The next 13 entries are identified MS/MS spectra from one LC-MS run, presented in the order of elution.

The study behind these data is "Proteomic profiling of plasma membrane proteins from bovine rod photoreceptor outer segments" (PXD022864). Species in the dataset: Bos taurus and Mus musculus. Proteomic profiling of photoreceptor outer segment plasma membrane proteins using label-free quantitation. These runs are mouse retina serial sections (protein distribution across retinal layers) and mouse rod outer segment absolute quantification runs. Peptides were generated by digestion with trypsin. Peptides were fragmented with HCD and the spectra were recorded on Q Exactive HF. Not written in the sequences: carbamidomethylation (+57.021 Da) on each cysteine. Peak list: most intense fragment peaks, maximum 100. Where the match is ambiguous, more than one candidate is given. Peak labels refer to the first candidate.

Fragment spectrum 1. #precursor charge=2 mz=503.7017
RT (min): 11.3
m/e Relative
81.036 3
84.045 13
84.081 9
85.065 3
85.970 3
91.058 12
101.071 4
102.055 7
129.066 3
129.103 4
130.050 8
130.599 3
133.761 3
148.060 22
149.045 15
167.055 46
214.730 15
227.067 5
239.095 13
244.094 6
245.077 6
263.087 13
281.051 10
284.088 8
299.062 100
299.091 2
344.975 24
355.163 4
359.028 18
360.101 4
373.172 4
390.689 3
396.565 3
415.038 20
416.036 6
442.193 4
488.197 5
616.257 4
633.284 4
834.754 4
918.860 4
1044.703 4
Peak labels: y1 at 148.060, y2 at 263.087, b3 at 373.172, b4 at 488.197, b6 at 616.257, y1-H2O at 130.050, y2-H2O at 245.077, b3-H2O at 355.163, imm(E-H2O) at 84.045, imm(K-NH3) at 84.081, imm(Q) at 101.071, imm(E) at 102.055
Candidate: KDEDAGQDE (90%)

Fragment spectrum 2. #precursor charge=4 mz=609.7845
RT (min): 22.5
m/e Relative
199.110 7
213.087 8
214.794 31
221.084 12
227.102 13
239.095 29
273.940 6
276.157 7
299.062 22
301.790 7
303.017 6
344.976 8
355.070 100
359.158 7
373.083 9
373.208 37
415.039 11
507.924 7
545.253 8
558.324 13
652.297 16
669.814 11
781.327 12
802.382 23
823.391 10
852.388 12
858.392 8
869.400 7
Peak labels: y2 at 276.157, y3 at 373.208, y5 at 558.324, y7 at 802.382, b6 at 652.297, b7 at 781.327, b8 at 852.388
Candidate: (-17.03)-QGKPEEEAKPDEQGQDEGKPEK (90%)

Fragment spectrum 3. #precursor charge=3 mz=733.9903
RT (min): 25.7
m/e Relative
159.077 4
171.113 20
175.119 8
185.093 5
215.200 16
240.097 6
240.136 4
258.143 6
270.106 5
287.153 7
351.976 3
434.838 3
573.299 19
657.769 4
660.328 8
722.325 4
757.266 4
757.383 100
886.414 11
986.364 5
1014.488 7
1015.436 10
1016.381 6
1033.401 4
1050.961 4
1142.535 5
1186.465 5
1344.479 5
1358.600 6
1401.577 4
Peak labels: y1 at 175.119, y5 at 573.299, y5^2+ at 287.153, y6 at 660.328, y7 at 757.383, y8 at 886.414, y9 at 1014.488, y10 at 1142.535, y12 at 1358.600, y18^2+ at 1015.436, y19^2+ at 1050.961, b2 at 171.113, b3 at 258.143, b11 at 1186.465, b12^2+ at 657.769, b3-H2O at 240.136, internal-AS at 159.077, internal-PS at 185.093
Candidate: VASAESCHSEQQEPSPTAER (99%)

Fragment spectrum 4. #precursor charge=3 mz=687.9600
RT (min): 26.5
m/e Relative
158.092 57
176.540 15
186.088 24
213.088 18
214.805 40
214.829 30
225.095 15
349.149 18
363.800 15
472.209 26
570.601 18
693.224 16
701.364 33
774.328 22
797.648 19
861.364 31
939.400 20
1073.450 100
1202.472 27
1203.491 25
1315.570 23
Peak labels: y3 at 472.209, y6 at 774.328, y7 at 861.364, y9 at 1073.450, y10 at 1202.472, y11 at 1315.570, b2 at 186.088, b3 at 349.149, a2 at 158.092, internal-PD at 213.088
Candidate: NAYSSSHLEPDSSSQHCR (90%)

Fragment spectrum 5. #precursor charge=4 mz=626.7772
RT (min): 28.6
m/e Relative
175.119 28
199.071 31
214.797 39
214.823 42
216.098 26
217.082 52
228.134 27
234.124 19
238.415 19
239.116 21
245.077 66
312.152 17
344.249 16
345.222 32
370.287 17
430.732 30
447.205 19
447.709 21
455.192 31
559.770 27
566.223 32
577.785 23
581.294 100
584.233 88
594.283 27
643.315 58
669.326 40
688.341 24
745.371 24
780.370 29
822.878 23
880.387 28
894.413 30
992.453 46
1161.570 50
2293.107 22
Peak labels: y1 at 175.119, y5 at 643.315, y6 at 780.370, y7 at 894.413, y7^2+ at 447.709, y10 at 1161.570, y10^2+ at 581.294, b2 at 239.116, b4 at 455.192, b5 at 584.233, b5-H2O at 566.223
Candidate: HTTDEPCESASQPGINHPENQR (90%)

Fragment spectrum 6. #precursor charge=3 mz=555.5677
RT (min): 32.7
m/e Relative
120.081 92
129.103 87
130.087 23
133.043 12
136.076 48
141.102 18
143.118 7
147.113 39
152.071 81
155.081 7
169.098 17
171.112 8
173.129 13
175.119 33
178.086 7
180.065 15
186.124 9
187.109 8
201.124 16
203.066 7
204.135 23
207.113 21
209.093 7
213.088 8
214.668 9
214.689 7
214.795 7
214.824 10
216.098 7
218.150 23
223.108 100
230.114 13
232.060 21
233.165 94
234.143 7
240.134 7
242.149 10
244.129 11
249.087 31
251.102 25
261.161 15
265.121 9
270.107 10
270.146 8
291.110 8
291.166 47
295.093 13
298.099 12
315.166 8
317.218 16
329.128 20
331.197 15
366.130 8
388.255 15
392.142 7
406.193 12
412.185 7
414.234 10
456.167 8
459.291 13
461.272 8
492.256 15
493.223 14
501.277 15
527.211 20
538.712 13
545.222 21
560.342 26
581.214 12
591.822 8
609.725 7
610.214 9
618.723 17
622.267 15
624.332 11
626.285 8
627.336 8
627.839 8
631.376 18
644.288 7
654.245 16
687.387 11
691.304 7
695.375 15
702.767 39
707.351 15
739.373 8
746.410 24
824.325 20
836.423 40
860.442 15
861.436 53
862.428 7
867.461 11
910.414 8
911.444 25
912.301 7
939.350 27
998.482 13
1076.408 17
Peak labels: y1 at 147.113, y2 at 204.135, y3 at 291.166, y4 at 406.193, y5 at 493.223, y6 at 622.267, y8 at 824.325, y9 at 939.350, y10 at 1076.408, y10^2+ at 538.712, y11^2+ at 618.723, y12^2+ at 654.245, y13^2+ at 702.767, b2 at 261.161, y1-H2O at 129.103, y1-NH3 at 130.087, y2-H2O at 186.124, y2-NH3 at 187.109, y11-H2O^2+ at 609.725, y11-NH3^2+ at 610.214, b7-H2O^2+ at 412.185, a2 at 233.165, internal-PAC at 329.128, internal-PACHD at 581.214, imm(F) at 120.081, imm(C(cam)) at 133.043
Candidate: LFPACHDSDESDSGK (99%)

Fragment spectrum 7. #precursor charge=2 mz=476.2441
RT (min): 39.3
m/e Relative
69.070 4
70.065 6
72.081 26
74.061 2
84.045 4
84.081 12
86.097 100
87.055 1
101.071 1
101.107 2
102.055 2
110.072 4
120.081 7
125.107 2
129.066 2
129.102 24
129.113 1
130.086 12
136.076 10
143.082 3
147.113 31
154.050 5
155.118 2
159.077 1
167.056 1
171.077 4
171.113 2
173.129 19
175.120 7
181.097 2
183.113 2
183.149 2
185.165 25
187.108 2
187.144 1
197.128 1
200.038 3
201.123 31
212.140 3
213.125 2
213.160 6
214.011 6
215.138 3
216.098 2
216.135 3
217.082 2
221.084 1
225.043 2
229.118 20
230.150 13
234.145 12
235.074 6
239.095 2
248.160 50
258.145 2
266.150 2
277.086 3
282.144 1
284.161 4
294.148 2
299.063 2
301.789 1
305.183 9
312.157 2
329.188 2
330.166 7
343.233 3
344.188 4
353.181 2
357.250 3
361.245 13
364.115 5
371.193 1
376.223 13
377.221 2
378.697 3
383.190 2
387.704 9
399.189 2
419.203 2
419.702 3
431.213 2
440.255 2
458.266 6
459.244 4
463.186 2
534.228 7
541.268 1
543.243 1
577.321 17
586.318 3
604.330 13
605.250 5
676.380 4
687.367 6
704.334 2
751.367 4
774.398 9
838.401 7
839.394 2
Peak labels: y1 at 147.113, y2 at 234.145, y3 at 305.183, y4 at 376.223, y6 at 604.330, y7 at 751.367, y8 at 838.401, y8^2+ at 419.702, b2 at 201.123, y1-H2O at 129.102, y1-NH3 at 130.086, y2-H2O at 216.135, y5-NH3 at 458.266, y6-H2O at 586.318, y7-CH4SO at 687.367, y8-CH4SO at 774.398, y8-CH4SO^2+ at 387.704, b2-H2O at 183.113, b3-CH4SO at 284.161, a2 at 173.129, internal-AA at 143.082, internal-AS at 159.077, internal-VA at 171.113, internal-EV at 229.118, internal-SM(+15.99) at 235.074, internal-M(+15.99)E at 277.086, internal-SM(+15.99)E at 364.115, internal-EVAA at 371.193, internal-SM(+15.99)EV at 463.186, imm(V) at 72.081, imm(E-H2O) at 84.045, imm(K-NH3) at 84.081, imm(L/I) at 86.097, imm(K) at 101.107, imm(E) at 102.055
Candidate: ISM(+15.99)EVAASK (99%)

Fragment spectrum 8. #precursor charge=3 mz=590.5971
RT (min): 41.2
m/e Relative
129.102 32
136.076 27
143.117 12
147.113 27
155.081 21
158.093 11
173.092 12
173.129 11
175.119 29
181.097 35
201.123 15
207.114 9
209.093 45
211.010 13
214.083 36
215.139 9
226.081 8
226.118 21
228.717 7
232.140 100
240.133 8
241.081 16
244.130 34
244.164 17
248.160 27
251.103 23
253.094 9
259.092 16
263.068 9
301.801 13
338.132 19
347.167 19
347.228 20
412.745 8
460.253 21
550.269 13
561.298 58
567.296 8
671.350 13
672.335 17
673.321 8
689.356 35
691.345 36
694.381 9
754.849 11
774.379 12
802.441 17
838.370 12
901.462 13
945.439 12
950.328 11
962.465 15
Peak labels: y1 at 175.119, y2 at 232.140, y3 at 347.167, y4 at 460.253, y5 at 561.298, y6 at 689.356, y7 at 802.441, y8 at 962.465, y9^2+ at 550.269, y1-NH3 at 158.093, y6-H2O at 671.350, y6-NH3 at 672.335, y8-NH3 at 945.439, b2-H2O at 209.093, b3-H2O at 338.132, b8-H2O at 950.328, internal-TL at 215.139, internal-EE-H2O at 241.081, internal-DH at 253.094, internal-EE at 259.092
Candidate: EPEEADHCIQTLDGR (99%)

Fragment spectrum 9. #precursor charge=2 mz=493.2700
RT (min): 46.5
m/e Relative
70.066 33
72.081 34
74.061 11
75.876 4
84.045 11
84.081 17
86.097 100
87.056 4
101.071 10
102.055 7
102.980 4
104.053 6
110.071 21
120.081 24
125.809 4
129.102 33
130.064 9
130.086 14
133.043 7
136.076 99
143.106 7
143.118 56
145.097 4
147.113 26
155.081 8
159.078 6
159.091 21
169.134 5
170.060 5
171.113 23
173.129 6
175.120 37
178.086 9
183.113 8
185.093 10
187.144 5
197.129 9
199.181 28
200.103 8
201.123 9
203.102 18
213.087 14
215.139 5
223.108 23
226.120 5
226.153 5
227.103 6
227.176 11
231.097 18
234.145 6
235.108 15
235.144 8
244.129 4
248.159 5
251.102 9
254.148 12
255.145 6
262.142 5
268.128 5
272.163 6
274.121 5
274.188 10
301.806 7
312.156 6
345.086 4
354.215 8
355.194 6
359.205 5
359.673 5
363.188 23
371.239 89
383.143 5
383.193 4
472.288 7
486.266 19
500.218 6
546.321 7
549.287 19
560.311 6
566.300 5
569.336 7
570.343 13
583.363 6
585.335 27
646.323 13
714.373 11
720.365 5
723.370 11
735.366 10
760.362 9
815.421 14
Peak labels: y1 at 175.120, y2 at 274.188, y3 at 371.239, y4 at 486.266, y5 at 585.335, y6 at 714.373, y7 at 815.421, b2 at 171.113, b3 at 272.163, y3-NH3 at 354.215, b3-H2O at 254.148, b4-H2O at 383.193, a2 at 143.118, internal-VDP at 312.156, imm(P) at 70.066, imm(V) at 72.081, imm(T) at 74.061, imm(E-H2O) at 84.045, imm(L/I) at 86.097, imm(E) at 102.055
Candidate: GLTEVDPVR (99%)

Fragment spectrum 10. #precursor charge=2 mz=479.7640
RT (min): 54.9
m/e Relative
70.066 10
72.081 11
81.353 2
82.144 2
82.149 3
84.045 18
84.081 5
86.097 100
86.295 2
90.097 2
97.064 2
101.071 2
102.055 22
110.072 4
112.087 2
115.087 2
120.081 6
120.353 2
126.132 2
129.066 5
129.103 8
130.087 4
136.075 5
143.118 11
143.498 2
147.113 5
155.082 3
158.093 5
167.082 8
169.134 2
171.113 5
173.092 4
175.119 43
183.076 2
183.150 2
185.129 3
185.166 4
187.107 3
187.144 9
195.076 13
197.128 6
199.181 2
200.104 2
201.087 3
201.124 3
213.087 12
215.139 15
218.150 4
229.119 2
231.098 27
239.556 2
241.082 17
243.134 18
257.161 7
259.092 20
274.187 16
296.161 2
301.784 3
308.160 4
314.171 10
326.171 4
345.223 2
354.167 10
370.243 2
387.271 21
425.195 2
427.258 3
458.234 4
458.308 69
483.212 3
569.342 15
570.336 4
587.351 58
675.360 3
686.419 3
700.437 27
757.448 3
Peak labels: y1 at 175.119, y2 at 274.187, y3 at 387.271, y4 at 458.308, y5 at 587.351, y6 at 700.437, b2 at 259.092, y1-NH3 at 158.093, y2-NH3 at 257.161, y3-NH3 at 370.243, y5-H2O at 569.342, b2-H2O at 241.082, b3-H2O at 354.167, b4-H2O at 483.212, a1 at 102.055, a2 at 231.098, internal-EA-CO at 173.092, internal-EA-H2O at 183.076, internal-AL at 185.129, internal-EA at 201.087, internal-EL-CO at 215.139, internal-EL at 243.134, internal-LEA-H2O at 296.161, internal-LEA at 314.171, internal-LEAL at 427.258, imm(V) at 72.081, imm(E-H2O) at 84.045, imm(L/I) at 86.097, imm(R-NH3) at 112.087
Candidate: EELEALVR (99%)

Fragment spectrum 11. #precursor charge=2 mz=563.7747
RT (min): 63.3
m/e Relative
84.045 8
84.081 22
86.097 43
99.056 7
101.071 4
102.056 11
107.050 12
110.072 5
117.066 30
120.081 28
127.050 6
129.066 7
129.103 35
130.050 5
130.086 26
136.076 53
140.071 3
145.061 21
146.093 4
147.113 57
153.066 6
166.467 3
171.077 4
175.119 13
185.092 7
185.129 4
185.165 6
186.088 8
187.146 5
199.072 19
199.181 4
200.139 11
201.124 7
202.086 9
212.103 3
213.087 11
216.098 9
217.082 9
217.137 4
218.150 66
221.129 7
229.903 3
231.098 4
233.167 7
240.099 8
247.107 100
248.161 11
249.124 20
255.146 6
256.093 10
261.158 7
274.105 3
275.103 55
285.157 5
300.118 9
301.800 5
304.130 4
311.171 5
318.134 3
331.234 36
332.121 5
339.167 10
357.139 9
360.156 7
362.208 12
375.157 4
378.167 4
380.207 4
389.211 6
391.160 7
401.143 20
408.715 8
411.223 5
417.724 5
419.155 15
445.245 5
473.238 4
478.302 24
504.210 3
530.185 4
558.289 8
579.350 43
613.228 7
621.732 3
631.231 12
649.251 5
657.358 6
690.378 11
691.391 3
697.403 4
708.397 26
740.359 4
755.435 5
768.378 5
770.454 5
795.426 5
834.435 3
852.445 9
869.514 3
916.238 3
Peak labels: y1 at 147.113, y2 at 218.150, y3 at 331.234, y4 at 478.302, y5 at 579.350, y6 at 708.397, y7 at 795.426, y8 at 852.445, b2 at 275.103, b3 at 332.121, b4 at 419.155, b6 at 649.251, y1-H2O at 129.103, y1-NH3 at 130.086, y2-H2O at 200.139, y2-NH3 at 201.124, y6-H2O at 690.378, y7-H2O^2+ at 389.211, y8-H2O at 834.435, y8-H2O^2+ at 417.724, b4-H2O at 401.143, b5-H2O at 530.185, b6-H2O at 631.231, a1 at 84.045, a2 at 247.107, a3 at 304.130, a4 at 391.160, internal-GS-CO at 117.066, internal-GS-H2O at 127.050, internal-GS at 145.061, internal-LA at 185.129, internal-SE-H2O at 199.072, internal-ET-H2O at 213.087, internal-SE at 217.082, internal-TF-CO at 221.129, internal-ET at 231.098, internal-FL-CO at 233.167, internal-TF at 249.124, internal-GSE-H2O at 256.093, internal-FL at 261.158, internal-GSE at 274.105, internal-ETF-H2O at 360.156, internal-TFL at 362.208, internal-ETF at 378.167, imm(K-NH3) at 84.081, imm(L/I) at 86.097, imm(Q) at 101.071, imm(E) at 102.056, imm(F) at 120.081, imm(Y) at 136.076
Candidate: (-17.03)-QYGSETFLAK (99%)

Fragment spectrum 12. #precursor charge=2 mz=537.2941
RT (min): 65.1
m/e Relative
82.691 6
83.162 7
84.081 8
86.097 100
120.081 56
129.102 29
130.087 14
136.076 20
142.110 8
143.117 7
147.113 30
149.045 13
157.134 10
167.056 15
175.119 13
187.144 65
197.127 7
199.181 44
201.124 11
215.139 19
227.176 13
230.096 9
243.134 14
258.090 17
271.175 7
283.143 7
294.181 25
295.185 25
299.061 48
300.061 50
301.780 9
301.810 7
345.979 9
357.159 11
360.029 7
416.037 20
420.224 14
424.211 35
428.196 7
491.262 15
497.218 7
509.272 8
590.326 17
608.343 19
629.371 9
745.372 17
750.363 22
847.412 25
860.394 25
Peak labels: y1 at 147.113, y3 at 420.224, y4 at 491.262, y5 at 590.326, y6 at 750.363, y7 at 847.412, y7^2+ at 424.211, b2 at 227.176, y1-H2O at 129.102, y1-NH3 at 130.087, a2 at 199.181, internal-PCV at 357.159, internal-PCVA at 428.196, imm(K-NH3) at 84.081, imm(L/I) at 86.097
Candidate: ILPCVASWK (99%)

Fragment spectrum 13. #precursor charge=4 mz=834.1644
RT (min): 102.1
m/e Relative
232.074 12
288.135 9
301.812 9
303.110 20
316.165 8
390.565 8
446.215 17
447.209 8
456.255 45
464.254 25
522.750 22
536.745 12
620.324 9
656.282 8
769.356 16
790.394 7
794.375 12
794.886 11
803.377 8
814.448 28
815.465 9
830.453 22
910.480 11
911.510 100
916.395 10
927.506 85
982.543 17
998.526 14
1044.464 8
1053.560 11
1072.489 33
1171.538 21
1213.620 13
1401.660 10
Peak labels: y7 at 814.448, y8 at 911.510, y8^2+ at 456.255, y9 at 982.543, y11 at 1213.620, b6 at 656.282, b7 at 769.356, b8 at 916.395, b10 at 1072.489, b10^2+ at 536.745, b11 at 1171.538, b14^2+ at 803.377, b13-H2O at 1401.660, b14-H2O^2+ at 794.375, internal-AC at 232.074, internal-TW at 288.135, internal-ACA at 303.110
Candidate: FGENHAIM(+15.99)GVVFTWIM(+15.99)ALACAAPPLVGWSR (90%)